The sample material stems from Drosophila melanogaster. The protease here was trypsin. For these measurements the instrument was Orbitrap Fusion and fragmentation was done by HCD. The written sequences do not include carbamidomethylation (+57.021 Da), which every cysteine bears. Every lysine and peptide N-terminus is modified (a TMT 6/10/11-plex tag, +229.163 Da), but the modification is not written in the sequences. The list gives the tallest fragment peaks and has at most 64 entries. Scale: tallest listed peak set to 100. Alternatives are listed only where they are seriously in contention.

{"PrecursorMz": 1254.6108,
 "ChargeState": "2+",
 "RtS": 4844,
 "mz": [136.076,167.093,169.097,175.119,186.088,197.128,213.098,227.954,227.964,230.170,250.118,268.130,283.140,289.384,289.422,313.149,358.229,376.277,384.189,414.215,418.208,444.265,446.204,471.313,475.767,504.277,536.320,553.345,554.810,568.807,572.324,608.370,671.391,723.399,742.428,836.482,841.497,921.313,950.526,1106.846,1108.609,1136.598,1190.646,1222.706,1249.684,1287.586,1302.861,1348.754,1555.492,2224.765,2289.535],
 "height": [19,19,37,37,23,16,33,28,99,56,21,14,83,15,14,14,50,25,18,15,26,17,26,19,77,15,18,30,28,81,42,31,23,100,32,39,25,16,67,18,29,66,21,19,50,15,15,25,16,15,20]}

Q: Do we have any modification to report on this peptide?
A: None.

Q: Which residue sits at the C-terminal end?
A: Tyrosine [Y].

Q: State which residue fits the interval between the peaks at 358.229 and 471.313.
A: For a gap of 113.084, the match is leucine or isoleucine (L/I), with residue mass 113.084.

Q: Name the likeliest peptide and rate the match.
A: QLHDINWIVANCSTPANYY
Probability: 99%

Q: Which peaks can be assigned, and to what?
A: imm Y at 136.08, cleaved tag at 230.17, int. PAN at 283.14, b1 at 358.23, int. TPAN at 384.19, int. INW at 414.22, int. PANY at 446.20, b2 at 471.31, b3 at 608.37, b4 at 723.40, b5 at 836.48, b6 at 950.53, a7 at 1108.61, b7 at 1136.60, b8 at 1249.68, b9 at 1348.75

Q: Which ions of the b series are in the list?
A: b1, b2, b3, b4, b5, b6, b7, b8 and b9.

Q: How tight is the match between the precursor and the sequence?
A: The deviation from the calculated m/z of 1254.6126 is -1.4 ppm.

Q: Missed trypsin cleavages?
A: No, none.